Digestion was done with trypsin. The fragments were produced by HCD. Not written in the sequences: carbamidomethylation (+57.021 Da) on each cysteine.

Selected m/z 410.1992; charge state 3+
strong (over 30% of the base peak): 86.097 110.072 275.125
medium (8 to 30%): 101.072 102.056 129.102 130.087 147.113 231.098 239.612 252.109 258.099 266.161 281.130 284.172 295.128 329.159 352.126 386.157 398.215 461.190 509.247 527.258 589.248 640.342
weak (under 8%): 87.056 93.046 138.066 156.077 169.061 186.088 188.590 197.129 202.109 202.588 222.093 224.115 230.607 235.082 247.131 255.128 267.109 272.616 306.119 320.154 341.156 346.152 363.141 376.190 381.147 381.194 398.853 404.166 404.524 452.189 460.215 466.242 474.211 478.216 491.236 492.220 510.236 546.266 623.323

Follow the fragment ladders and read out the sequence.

The uncharged mass of the precursor at m/z 410.1992 (3+) is 1227.576 Da.

y series | from C-terminus | start H2O + H+ (19.018):
y1 147.113: +128.095 = K
y2 284.172: +137.059 = H
y3 398.215: +114.043 = N
y4 527.258: +129.043 = E
y5 640.342: +113.084 = L/I
Gap between the last y ion and the whole peptide (MH+): 588.24 = a gap, not read here

Starting from a proton (1.007), the b series reads from the N-terminus:
b2 275.125: +274.118 = possibly H + H
b3 404.166: +129.041 = E
b4 461.190: +57.024 = G
b5 589.248: +128.058 = Q

So far the sequence reads <gap 274.118>EGQLENHK, with masses in place of the unread parts. Leu and Ile weigh the same, so both are written L.

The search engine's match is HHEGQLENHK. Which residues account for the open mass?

HH accounts for the 274.118 gap (calc. 274.118).
Calculated mass 1227.574 Da; observed 1227.576 Da.

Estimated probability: 0.99
Labelled peaks: 110.072 -> imm(H) | 275.125 -> b2 | 86.097 -> imm(L/I) | 102.056 -> imm(E) | 231.098 -> b4^2 | 589.248 -> b5 | 101.072 -> imm(Q) | 527.258 -> y4 | 386.157 -> b3-H2O | 284.172 -> y2 | 295.128 -> b5^2 | 640.342 -> y5 | 398.215 -> y3 | 147.113 -> y1 | 130.087 -> y1-NH3 | 252.109 -> internal NH | 266.161 -> y2-H2O | 461.190 -> b4 | 509.247 -> y4-H2O | 129.102 -> y1-H2O | 202.588 -> b3^2 | 510.236 -> y4-NH3 | 247.131 -> a2 | 138.066 -> b2^2 | 404.524 -> parent-NH3^3 | 404.166 -> b3 | 452.189 -> internal HEGQ | 267.109 -> internal HE | 376.190 -> y6-NH3^2 | 186.088 -> internal GQ | 222.093 -> b4-H2O^2 | 224.115 -> internal NH-CO | 546.266 -> y9^2 | 87.056 -> imm(N) | 255.128 -> y4-H2O^2